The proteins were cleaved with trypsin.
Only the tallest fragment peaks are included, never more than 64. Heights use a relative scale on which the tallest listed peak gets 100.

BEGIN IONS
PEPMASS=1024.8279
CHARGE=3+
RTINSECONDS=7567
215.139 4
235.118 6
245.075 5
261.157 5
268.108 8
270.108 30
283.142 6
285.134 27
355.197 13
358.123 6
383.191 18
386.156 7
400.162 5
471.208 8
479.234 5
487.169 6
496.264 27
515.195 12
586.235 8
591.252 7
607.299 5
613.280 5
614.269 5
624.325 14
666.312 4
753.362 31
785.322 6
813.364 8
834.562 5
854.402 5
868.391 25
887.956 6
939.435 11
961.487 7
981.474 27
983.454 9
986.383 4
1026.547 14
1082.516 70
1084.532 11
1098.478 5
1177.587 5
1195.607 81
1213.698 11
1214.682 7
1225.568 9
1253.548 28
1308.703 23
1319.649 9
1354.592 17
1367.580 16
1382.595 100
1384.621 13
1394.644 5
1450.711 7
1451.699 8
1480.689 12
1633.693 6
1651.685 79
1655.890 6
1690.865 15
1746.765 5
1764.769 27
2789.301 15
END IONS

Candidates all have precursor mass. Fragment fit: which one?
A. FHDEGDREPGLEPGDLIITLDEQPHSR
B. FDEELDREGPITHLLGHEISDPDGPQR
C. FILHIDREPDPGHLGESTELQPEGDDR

Candidate A.

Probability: 99%
Matched peaks:
b12	1382.595
y10	1195.607
b15	1651.685
y9	1082.516
y6	753.362
internal PGD	270.108
b11	1253.548
y8	981.474
b16	1764.769
y4	496.264
b2	285.134
y7	868.391
y11	1308.703
internal PGDL	383.191
a12	1354.592
y15	1690.865
y5	624.325
b17^2	939.435
b5	586.235
internal PH	235.118
b15-18	1633.693
internal DE	245.075
b16-18	1746.765
y4-17	479.234
y10-18	1177.587
b3	400.162
y5-17	607.299
internal IT	215.139
b8	986.383